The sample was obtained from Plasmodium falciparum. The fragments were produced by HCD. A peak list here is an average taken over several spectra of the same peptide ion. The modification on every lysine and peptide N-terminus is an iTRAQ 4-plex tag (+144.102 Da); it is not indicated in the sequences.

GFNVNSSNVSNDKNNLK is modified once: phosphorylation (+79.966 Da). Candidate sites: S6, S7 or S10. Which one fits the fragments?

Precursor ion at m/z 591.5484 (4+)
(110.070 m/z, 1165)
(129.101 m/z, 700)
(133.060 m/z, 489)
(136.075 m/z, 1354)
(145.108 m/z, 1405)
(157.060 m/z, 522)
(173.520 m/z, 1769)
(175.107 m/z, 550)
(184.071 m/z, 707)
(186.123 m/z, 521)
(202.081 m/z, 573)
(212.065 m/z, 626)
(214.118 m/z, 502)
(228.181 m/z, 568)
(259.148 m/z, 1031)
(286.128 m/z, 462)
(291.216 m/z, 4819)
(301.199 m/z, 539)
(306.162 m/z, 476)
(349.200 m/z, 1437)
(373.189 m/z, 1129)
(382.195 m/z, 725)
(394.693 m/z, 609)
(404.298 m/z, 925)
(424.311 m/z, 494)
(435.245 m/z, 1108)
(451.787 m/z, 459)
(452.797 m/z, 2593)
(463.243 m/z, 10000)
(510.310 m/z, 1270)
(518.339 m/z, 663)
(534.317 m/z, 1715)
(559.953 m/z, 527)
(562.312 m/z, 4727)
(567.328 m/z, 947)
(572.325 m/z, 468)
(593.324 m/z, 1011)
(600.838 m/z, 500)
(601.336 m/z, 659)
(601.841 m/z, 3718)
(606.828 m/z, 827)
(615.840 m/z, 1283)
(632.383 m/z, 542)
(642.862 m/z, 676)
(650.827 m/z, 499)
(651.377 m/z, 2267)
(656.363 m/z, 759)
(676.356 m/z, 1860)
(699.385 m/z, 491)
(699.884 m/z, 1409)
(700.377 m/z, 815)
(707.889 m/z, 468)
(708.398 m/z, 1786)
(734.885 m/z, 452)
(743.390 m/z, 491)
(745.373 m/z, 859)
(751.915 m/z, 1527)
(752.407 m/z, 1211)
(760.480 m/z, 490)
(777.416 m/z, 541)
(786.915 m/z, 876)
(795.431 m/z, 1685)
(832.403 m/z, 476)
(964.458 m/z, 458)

So it is S10: GFNVNSSNVS[Phospho]NDKNNLK. Putting the modification on S10 matches y8^2 at 650.827, y9^2 at 700.377 and b8 at 964.458; putting it on S7 does not. y8^2 at 650.827, y9^2 at 700.377 and b8 at 964.458: consistent with S10, not with S6.

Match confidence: almost certain, 99%
Marked peaks:
ion	m/z
cleaved tag	145.108
internal NS-H2O	184.071
internal NV-CO	186.123
internal NS	202.081
internal NV	214.118
y1	291.216
b2	349.200
y2	404.298
a3	435.245
y5^2	452.797
b3	463.243
y6^2	510.310
y3	518.339
a4	534.317
b4	562.312
y7^2	567.328
y8-H3PO4^2	601.841
y4	632.383
y8^2	650.827
y9-H3PO4^2	651.377
b5	676.356
y9^2	700.377
y10-H3PO4^2	708.398
b6-H2O	745.373
y11-H3PO4^2	751.915
y11-H3PO4^2+i	752.407
y12-H3PO4^2	795.431
b7-H2O	832.403
b8	964.458